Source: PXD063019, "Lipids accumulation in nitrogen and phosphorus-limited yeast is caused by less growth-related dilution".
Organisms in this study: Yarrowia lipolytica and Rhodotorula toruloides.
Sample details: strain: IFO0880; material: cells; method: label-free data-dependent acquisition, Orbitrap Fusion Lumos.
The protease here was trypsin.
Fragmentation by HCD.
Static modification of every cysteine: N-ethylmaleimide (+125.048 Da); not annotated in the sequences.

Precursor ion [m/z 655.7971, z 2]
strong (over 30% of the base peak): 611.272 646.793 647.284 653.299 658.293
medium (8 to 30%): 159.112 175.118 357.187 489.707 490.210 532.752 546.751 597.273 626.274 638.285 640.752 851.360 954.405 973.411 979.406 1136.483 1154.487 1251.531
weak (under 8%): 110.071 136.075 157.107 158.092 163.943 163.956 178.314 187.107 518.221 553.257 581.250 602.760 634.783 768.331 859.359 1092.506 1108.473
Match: RAEWDSGGGGYR
ID confidence: 99%
Modified residues: none; Calculated mass: 1309.5800 Da; Explained intensity: 59%; Backbone bonds with an ion: 7 of 11; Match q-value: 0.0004
Ion assignments: 136.075 (Imm-Y), 157.107 (y1-H2O), 158.092 (y1-NH3), 175.118 (y1), 357.187 (b3), 646.793 (precursor-H2O++), 647.284 (precursor-NH3++), 653.299 (y7), 658.293 (b5), 768.331 (y8), 859.359 (b8), 954.405 (y9), 973.411 (b10), 1108.473 (a11), 1136.483 (b11), 1154.487 (y11)